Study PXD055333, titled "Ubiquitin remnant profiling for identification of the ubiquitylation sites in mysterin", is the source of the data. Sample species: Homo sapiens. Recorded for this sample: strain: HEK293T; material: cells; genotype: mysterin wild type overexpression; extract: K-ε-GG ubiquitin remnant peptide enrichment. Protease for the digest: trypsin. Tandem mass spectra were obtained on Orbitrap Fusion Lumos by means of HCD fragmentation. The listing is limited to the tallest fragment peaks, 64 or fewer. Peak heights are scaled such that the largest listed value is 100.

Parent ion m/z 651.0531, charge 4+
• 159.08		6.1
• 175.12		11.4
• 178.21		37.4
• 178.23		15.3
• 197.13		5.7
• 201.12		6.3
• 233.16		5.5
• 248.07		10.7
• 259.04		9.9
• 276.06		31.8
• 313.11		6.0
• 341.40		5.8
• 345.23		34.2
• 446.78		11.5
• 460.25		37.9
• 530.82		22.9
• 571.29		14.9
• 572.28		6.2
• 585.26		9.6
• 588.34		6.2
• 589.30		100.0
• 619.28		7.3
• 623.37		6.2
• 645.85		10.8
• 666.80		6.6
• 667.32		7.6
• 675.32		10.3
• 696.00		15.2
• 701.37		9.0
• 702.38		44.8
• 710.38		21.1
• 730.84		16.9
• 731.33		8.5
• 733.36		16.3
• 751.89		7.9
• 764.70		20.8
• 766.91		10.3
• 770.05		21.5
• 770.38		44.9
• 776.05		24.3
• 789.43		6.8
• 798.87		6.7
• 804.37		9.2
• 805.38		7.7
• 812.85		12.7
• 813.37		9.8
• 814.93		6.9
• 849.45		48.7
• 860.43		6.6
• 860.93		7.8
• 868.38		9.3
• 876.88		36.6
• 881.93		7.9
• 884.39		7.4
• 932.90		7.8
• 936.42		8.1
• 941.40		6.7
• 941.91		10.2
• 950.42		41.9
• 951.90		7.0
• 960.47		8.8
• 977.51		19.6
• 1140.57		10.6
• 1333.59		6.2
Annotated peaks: 589.30 y5+ | 849.45 y7+ | 702.38 y6+ | 950.42 b14++ | 460.25 y4+ | 876.88 b13++ | 345.23 y3+ | 276.06 b2+ | 776.05 y18+++ | 977.51 y8+ | 733.36 y17+++ | 571.29 y5-H2O+ | 812.85 b12++ | 175.12 y1+ | 248.07 a2+ | 1140.57 y9+ | 941.91 b14-NH3++ | 960.47 y8-NH3+ | 881.93 y13++ | 941.40 b14-H2O++ | 1333.59 b10+
Candidates, best first: {"DC(+57.02)QLNAHK(+114.04)DHQYQFLEDAVR": 0.99}
Modified residues: carbamidomethylation on C2 and a diglycine remnant of ubiquitin on K8; Formula: C110H165N35O37S; Precursor mass error: +0.3 ppm; Explained intensity: 53%; Backbone bonds with an ion: 12 of 19; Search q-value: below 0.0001; From protein: Transcription intermediary factor 1-beta (TRIM28, Q13263); Species: Homo sapiens